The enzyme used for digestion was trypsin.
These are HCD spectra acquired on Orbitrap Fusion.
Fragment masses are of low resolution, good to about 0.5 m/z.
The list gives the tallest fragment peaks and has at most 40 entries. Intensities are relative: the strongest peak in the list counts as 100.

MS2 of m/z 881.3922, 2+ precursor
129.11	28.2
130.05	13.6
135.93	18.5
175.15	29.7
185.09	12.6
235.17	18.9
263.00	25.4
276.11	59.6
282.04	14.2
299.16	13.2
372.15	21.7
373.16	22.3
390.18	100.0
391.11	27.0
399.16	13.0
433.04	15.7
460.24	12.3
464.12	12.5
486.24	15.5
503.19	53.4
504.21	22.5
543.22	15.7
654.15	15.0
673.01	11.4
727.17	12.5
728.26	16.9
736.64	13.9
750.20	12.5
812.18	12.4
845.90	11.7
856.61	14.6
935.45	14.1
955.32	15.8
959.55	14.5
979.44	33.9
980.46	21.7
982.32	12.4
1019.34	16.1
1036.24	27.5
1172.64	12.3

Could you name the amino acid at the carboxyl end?
Arginine (R)

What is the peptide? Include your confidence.
DFSTQFGPVEC(+47.98)LNTR - 90%

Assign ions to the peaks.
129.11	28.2 [none]
130.05	13.6 [none]
135.93	18.5 [none]
175.15	29.7 [y1]
185.09	12.6 [none]
235.17	18.9 [a2]
263.00	25.4 [b2]
276.11	59.6 [y2]
282.04	14.2 [none]
299.16	13.2 [none]
372.15	21.7 [y3-H2O]
373.16	22.3 [y3-NH3]
390.18	100.0 [y3]
391.11	27.0 [y3 13C]
399.16	13.0 [none]
433.04	15.7 [b4-H2O]
460.24	12.3 [none]
464.12	12.5 [none]
486.24	15.5 [y4-NH3]
503.19	53.4 [y4]
504.21	22.5 [y4 13C]
543.22	15.7 [none]
654.15	15.0 [y5]
673.01	11.4 [none]
727.17	12.5 [none]
728.26	16.9 [none]
736.64	13.9 [none]
750.20	12.5 [y13 2+]
812.18	12.4 [none]
845.90	11.7 [none]
856.61	14.6 [none]
935.45	14.1 [none]
955.32	15.8 [none]
959.55	14.5 [none]
979.44	33.9 [y8]
980.46	21.7 [y8 13C]
982.32	12.4 [none]
1019.34	16.1 [y9-NH3]
1036.24	27.5 [y9]
1172.64	12.3 [none]